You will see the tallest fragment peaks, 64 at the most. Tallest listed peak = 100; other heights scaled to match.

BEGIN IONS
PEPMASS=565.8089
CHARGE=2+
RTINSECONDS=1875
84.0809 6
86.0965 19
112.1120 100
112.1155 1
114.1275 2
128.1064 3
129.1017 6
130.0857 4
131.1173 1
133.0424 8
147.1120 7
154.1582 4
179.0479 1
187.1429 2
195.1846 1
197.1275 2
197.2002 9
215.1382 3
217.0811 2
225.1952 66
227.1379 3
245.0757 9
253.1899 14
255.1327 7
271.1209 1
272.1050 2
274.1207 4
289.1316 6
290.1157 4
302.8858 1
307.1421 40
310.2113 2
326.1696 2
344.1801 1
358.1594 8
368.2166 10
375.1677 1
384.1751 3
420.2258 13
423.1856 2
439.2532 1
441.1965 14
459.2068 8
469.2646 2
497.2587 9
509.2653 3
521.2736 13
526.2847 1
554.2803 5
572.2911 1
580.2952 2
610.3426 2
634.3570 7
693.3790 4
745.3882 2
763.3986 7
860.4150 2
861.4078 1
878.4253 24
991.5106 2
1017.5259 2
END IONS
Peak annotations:
ion	m/z
y1+	147.1120
y2+	307.1421
y3+	420.2258
y4+	521.2736
y5+	634.3570
y6+	763.3986
y7+	878.4253
y8+	991.5106
b2+	253.1899
b3+	368.2166
b4+	497.2587
b5+	610.3426
y1-H2O+	129.1017
y1-NH3+	130.0857
y2-H2O+	289.1316
y2-NH3+	290.1157
y6-H2O+	745.3882
y7-H2O+	860.4150
b6-H2O+	693.3790
a1+	112.1120
a2+	225.1952
a4+	469.2646
internal LT-CO	187.1429
internal LT-H2O	197.1275
internal LT	215.1382
internal DE-CO	217.0811
internal DE	245.0757
internal LC(cam)	274.1207
internal ELT-H2O	326.1696
internal ELT	344.1801
internal LDE	358.1594
internal TLC(cam)	375.1677
internal DELT	459.2068
K-NH3 immonium	84.0809
L/I immonium	86.0965
C(cam) immonium	133.0424
Best hit: (+26)-ILDELTLC(cam)K
Probability correct: 80%
Also possible: none
Precursor neutral mass: 1129.603 Da

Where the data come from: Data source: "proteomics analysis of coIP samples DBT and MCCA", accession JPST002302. The sample comes from Mus musculus. The sample: genotype: wild type; treatment: anti-MCCA antibody pull-down. The proteins were cleaved with trypsin. MS2 spectra: HCD, acquired on Q Exactive.